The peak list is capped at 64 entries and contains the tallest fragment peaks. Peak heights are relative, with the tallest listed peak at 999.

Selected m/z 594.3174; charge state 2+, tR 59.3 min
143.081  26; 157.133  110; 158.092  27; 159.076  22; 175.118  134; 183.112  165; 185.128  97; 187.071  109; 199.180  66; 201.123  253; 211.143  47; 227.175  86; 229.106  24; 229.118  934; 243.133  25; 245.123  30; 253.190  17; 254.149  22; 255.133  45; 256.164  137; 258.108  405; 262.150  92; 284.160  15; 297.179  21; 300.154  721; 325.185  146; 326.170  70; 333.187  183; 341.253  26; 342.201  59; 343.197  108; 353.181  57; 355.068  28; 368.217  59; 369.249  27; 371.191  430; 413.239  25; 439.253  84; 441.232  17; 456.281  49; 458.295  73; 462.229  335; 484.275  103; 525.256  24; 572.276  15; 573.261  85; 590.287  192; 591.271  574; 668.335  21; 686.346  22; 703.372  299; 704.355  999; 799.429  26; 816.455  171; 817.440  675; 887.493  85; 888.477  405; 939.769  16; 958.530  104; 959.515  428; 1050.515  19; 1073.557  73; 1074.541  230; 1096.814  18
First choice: LDAALLQ[Deamidated]EASR
Chance of being right: 90%
Monoisotopic mass: 1186.6194 Da
Mass error: +0.7 ppm
Bonds covered: 10 of 10
Protein: Dolichyl-diphosphooligosaccharide--protein glycosyltransferase subunit SWP1 (SWP1, Q02795)
Measured neutral mass: 1186.620 Da
Peak assignments: 143.081 int AA, 157.133 int AL-CO, 158.092 y1-NH3, 159.076 int AS, 175.118 y1, 185.128 int AL, 187.071 int DA, 199.180 int LL-CO, 201.123 a2, 227.175 int LL, 229.118 b2, 243.133 int LQ[Deamidated], 245.123 y2-NH3, 256.164 int AAL, 258.108 int DAA, 262.150 y2, 300.154 b3, 333.187 y3, 343.197 a4, 353.181 b4-H2O, 369.249 int AALL, 371.191 b4, 456.281 a5, 462.229 y4, 484.275 b5, 573.261 y5-H2O, 591.271 y5, 686.346 y6-H2O, 704.355 y6, 799.429 y7-H2O, 817.440 y7, 888.477 y8, 959.515 y9, 1074.541 y10

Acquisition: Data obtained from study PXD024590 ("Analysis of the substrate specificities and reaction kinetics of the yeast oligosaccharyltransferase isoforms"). The sample under study is from Saccharomyces cerevisiae. Experimental condition: strain: BY4742 derivative; material: purified oligosaccharyltransferase complex; genotype: OST3 complex only (ost6 deletion, OST3 overexpression, OST4-1D4 tag); extract: tryptic peptides, EndoH deglycosylated. enzyme=trypsin. The fragmentation method was HCD, and the measurements were made on Q Exactive.